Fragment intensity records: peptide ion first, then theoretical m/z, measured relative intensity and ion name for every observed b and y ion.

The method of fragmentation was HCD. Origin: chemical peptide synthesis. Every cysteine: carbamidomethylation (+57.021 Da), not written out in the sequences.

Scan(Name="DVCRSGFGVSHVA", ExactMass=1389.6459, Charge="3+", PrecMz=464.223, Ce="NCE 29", productMz=np.array([189.123,215.103,256.645,266.121,285.156,326.182,338.148,358.690,375.133,413.214,508.767,512.283,531.234,569.304,588.783,618.266,638.317,675.288,716.373,773.394,822.356,860.426,879.378,1065.478]), relInt=np.array([7,21,3,2,2,12,2,2,1,31,8,5,4,32,100,2,3,28,3,2,4,2,6,1]), annotation=["y2","b2","y5 2+","b4 2+","y6 2+","y3","b6 2+","y7 2+","b3","y4","y10 2+","y5","b4","y6","y11 2+","b5","y12 2+","b6","y7","y8","b7","y9","b8","b10"])

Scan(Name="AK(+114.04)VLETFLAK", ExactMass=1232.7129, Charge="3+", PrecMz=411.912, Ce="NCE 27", productMz=np.array([147.113,218.150,239.655,263.671,290.179,314.182,328.192,331.234,378.716,411.242,413.251,478.302,526.335,579.350,581.845,655.377,708.393,756.425,821.477,920.545]), relInt=np.array([26,56,8,1,8,43,3,62,2,3,95,55,32,90,2,21,100,9,28,7]), annotation=["y1","y2","y4 2+","b4 2+","y5 2+","b2","b5 2+","y3","b6 2+","y7 2+","b3","y4","b4","y5","y9 2+","b5","y6","b6","y7","y8"])

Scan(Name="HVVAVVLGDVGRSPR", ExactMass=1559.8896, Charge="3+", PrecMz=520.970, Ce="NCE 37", productMz=np.array([175.119,237.135,272.172,336.203,359.204,407.240,422.225,478.767,506.309,515.305,528.301,572.326,577.836,605.377,613.354,662.888,671.395,712.423,843.443,956.527,1055.596]), relInt=np.array([7,38,6,51,5,4,3,5,5,2,8,2,11,4,31,100,9,30,8,6,4]), annotation=["y1","b2","y2","b3","y3","b4","y8 2+","y9 2+","b5","y4","y10 2+","y5","y11 2+","b6","y12 2+","y13 2+","y6","y14 2+","y8","y9","y10"])

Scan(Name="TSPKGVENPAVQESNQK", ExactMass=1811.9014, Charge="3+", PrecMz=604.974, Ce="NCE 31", productMz=np.array([147.113,189.087,275.171,286.140,367.177,389.214,407.209,416.712,455.735,476.246,491.254,500.757,540.788,605.289,733.348,764.392,812.918,813.410,832.416,903.453,981.500,1000.506,1080.568]), relInt=np.array([11,37,5,3,8,11,4,8,9,38,7,81,3,94,100,4,60,86,61,23,29,45,6]), annotation=["y1","b2","y2","b3","y6 2+","y3","b8 2+","y7 2+","b9 2+","y4","b10 2+","y9 2+","b11 2+","y5","y6","y14 2+","y15 2+","b8","y7","y8","b10","y9","b11"])

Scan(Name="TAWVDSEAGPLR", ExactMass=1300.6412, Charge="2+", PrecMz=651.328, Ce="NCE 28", productMz=np.array([173.092,175.119,359.171,385.256,442.277,458.240,513.314,565.285,573.267,642.357,729.389,844.416,943.484,1129.564]), relInt=np.array([13,3,39,5,18,8,21,17,2,9,28,100,64,20]), annotation=["b2","y1","b3","y3","y4","b4","y5","y10 2+","b5","y6","y7","y8","y9","y10"])

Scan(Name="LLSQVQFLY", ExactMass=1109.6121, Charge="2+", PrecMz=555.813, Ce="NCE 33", productMz=np.array([182.081,227.175,295.165,442.266,541.334,669.393,816.461]), relInt=np.array([100,14,27,7,17,22,28]), annotation=["y1","b2","y2","b4","b5","b6","b7"])

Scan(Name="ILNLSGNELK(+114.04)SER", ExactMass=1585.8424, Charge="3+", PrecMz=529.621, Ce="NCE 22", productMz=np.array([175.119,227.175,304.162,341.218,373.711,391.194,454.302,495.254,523.765,567.281,623.823,633.331,680.844,737.386,841.441,1046.522,1133.555]), relInt=np.array([3,27,3,10,3,9,3,4,6,25,19,9,100,28,4,4,7]), annotation=["y1","b2","y2","b3","y5 2+","y3","b4","y7 2+","y8 2+","y9 2+","y10 2+","y4","y11 2+","y12 2+","b8","y8","y9"])

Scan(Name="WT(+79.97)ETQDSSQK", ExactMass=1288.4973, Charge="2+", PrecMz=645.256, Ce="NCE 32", productMz=np.array([147.113,275.171,362.203,368.101,449.235,564.262,692.321,793.369,922.411,1103.425]), relInt=np.array([32,20,26,14,62,56,47,100,85,14]), annotation=["y1","y2","y3","b2","y4","y5","y6","y7","y8","y9"])

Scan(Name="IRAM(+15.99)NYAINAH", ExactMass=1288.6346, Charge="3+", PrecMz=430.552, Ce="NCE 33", productMz=np.array([156.077,227.114,227.624,244.636,270.192,301.658,341.157,341.230,383.189,454.241,488.265,525.278,602.308,688.341,765.371,836.408]), relInt=np.array([100,28,2,6,6,4,27,7,2,31,20,25,52,2,6,2]), annotation=["y1","y2","y4 2+","b4 2+","b2","b5 2+","y3","b3","b6 2+","y4","b4","y5","b5","y6","b6","b7"])

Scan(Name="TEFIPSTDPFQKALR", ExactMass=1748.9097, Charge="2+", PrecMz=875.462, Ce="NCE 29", productMz=np.array([175.119,231.098,359.240,378.166,487.335,491.250,581.814,630.341,686.883,760.417,859.515,974.542,1075.589,1162.621,1259.674,1372.758]), relInt=np.array([2,46,2,99,2,11,2,76,10,5,32,4,3,5,100,2]), annotation=["y1","b2","y3","b3","y4","b4","y10 2+","y11 2+","y12 2+","y13 2+","y7","y8","y9","y10","y11","y12"])